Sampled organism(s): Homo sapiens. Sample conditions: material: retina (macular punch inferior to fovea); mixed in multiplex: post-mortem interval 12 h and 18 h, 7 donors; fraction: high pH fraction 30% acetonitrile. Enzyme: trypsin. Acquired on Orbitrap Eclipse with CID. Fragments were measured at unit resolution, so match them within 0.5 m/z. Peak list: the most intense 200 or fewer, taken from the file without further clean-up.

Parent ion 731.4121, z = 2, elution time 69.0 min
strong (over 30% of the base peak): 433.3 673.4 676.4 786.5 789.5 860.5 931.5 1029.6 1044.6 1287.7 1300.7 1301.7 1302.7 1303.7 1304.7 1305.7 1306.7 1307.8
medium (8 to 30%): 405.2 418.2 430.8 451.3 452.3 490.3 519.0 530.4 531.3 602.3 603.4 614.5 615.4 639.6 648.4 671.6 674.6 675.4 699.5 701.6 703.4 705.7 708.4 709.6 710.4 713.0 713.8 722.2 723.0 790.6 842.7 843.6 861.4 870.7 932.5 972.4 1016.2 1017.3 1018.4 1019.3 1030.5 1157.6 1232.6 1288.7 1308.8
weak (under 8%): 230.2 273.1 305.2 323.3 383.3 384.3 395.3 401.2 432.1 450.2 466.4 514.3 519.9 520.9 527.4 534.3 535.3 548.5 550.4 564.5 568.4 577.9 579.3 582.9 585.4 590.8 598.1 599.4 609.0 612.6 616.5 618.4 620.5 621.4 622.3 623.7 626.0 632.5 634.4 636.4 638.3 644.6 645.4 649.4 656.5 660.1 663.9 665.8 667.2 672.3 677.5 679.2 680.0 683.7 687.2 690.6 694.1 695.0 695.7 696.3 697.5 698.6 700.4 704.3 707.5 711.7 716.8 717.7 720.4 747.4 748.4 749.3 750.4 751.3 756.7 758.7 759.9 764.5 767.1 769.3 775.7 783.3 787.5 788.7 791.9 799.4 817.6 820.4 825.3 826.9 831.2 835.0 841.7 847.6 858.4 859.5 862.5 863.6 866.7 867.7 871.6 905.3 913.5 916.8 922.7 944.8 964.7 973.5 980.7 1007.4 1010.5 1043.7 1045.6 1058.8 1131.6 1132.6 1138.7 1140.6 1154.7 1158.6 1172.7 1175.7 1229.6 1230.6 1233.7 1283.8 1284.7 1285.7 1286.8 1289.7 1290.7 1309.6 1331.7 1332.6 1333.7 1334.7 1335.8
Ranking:
  [+304.2071]-QGWLAALQDR | 99%
PTMs: a TMTpro tag on the N-terminus | Calculated mass: 1460.8061 Da | Explained intensity: 33% | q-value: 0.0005 | Protein match: Nurim (NRM, Q8IXM6) | Location: 48-57 | Residues whose order the peaks leave open: none
Interpreted peaks:
  273.1 y2-NH3+
  401.2 y3-NH3+
  405.2 a1+
  418.2 y3+
  433.3 b1+
  490.3 b2+
  514.3 y4-NH3+
  531.3 y4+
  602.3 y5+
  648.4 a3+
  673.4 y6+
  676.4 b3+
  677.5 b3+ isotope
  786.5 y7+
  787.5 y7+ isotope
  789.5 b4+
  790.6 b4+ isotope
  843.6 b5-NH3+
  860.5 b5+
  861.4 b5+ isotope
  913.5 b6-H2O+
  931.5 b6+
  932.5 b6+ isotope
  972.4 y8+
  973.5 y8+ isotope
  1029.6 y9+
  1030.5 y9+ isotope
  1044.6 b7+
  1045.6 b7+ isotope
  1154.7 b8-H2O+
  1172.7 b8+
  1287.7 b9+
  1288.7 b9+ isotope